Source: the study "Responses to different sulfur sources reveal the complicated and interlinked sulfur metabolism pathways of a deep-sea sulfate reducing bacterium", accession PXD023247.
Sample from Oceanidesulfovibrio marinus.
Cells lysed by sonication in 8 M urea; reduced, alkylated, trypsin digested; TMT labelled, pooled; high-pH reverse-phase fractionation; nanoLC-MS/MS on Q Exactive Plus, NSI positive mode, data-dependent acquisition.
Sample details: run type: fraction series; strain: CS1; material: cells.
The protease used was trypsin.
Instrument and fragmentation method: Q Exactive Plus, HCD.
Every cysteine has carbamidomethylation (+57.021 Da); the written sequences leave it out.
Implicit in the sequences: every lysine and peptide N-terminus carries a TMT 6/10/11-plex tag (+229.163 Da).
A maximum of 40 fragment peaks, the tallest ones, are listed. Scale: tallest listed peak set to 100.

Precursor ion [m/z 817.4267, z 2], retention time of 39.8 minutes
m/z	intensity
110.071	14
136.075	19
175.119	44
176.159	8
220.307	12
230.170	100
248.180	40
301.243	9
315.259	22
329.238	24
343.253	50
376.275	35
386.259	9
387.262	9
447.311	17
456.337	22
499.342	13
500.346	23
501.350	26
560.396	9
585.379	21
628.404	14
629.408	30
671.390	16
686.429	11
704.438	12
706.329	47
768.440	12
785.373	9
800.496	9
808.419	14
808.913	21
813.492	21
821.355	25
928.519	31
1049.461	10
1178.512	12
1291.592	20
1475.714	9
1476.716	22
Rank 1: LLELDDANNTMR, almost certain
Theoretical neutral mass: 1632.8344 Da
Explained intensity: 53%
Bond coverage: 6 of 11
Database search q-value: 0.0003
Peptide ends: one end was not made by the enzyme
Annotated peaks: {"y1 +R": 175.12, "y6": 706.33, "y7 +D": 821.36, "y9 +LD": 1049.46, "y10 +E": 1178.51, "y11 +L": 1291.59, "b1 +L": 343.25, "b2 +L": 456.34, "b3 +E": 585.38, "b5 +LD": 813.49, "b6 +D": 928.52, "a1": 315.26, "p-18(2+)": 808.42, "p-17(2+)": 808.91, "tag ion": 230.17}